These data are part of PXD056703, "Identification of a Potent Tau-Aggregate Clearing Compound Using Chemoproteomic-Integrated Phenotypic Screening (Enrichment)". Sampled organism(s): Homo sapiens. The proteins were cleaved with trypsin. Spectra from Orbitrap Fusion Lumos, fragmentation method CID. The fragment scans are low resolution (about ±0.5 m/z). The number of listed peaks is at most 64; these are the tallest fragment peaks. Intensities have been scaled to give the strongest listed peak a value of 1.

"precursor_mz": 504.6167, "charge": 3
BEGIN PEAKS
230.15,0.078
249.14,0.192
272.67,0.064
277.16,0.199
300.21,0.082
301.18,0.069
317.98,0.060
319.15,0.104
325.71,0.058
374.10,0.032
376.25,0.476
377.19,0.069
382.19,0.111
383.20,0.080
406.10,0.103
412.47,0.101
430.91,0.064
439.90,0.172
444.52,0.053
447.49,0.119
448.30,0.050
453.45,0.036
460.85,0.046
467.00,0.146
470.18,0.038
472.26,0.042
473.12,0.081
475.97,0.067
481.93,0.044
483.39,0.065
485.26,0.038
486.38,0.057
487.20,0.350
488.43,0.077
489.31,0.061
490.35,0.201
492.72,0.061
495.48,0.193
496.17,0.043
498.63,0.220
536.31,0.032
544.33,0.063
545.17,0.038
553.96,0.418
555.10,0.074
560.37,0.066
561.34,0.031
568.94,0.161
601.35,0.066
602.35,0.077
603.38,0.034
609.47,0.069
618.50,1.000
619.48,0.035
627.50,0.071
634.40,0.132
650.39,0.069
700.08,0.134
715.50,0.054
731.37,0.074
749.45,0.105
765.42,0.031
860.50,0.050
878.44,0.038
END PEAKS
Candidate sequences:
1. IYEK[+229.1629]DEEK[+229.1629] (confidence 0.99)
Calculated mass: 1510.8285 Da | Share of listed intensity explained: 55% | Organism: Homo sapiens | Residues the ladder does not order: none
Marked peaks: [(376.25, "y1"), (634.40, "y3"), (749.45, "y4"), (553.96, "y5^2"), (618.50, "y6^2"), (700.08, "y7^2"), (467.00, "y7^3"), (277.16, "b2"), (406.10, "b3"), (382.19, "b4^2"), (878.44, "b5"), (439.90, "b5^2"), (568.94, "b7^2"), (860.50, "b5-H2O"), (495.48, "b6-H2O^2"), (249.14, "a2"), (498.63, "parent-H2O^3"), (377.19, "y1+i")]